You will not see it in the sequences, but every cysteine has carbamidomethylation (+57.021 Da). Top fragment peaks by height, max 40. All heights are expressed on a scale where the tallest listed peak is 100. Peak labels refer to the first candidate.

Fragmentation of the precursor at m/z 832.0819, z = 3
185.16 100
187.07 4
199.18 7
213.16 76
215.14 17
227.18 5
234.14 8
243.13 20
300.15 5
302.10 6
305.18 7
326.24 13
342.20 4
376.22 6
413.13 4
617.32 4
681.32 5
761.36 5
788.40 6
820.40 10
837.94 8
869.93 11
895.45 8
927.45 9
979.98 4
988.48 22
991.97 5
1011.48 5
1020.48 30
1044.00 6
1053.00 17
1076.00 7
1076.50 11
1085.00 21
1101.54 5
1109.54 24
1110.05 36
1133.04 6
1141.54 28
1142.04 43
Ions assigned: 234.14 y2, 305.18 y3, 376.22 y4, 681.32 y7, 820.40 y15++, 869.93 y16++, 927.45 y17++, 991.97 y18++, 1020.48 y19++, 1085.00 y20++, 1141.54 y21++, 761.36 y21+++, 213.16 b2, 326.24 b3, 617.32 y7-CH4SO, 788.40 y15-CH4SO++, 837.94 y16-CH4SO++, 895.45 y17-CH4SO++, 988.48 y19-CH4SO++, 1011.48 y19-H2O++, 1053.00 y20-CH4SO++, 1076.00 y20-H2O++, 1076.50 y20-NH3++, 1109.54 y21-CH4SO++, 1133.04 y21-NH3++, 185.16 a2, 187.07 internal EG, 199.18 internal IL-CO, 215.14 internal LE-CO, 227.18 internal IL, 243.13 internal LE, 300.15 internal LEG, 302.10 internal GED, 1110.05 y21-CH4SO++ isotope, 1142.04 y21++ isotope
Putative peptide: VILEGEDVSSELRKEETGM[Oxidation]AASK - very strong
Theoretical neutral mass: 2493.2268 Da
Precursor mass error: -1.2 ppm
Bonds covered: 11 of 22
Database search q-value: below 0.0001
Precursor neutral mass: 2493.224 Da

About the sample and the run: Source organism: Aliivibrio salmonicida LFI1238. Sample conditions: strain: LFI1238; medium: minimal medium with 1% beta-chitin as sole carbon source; time: mid-exponential phase. The digest was prepared with trypsin. The peptide ions were fragmented by HCD; the mass spectrometer was Q Exactive.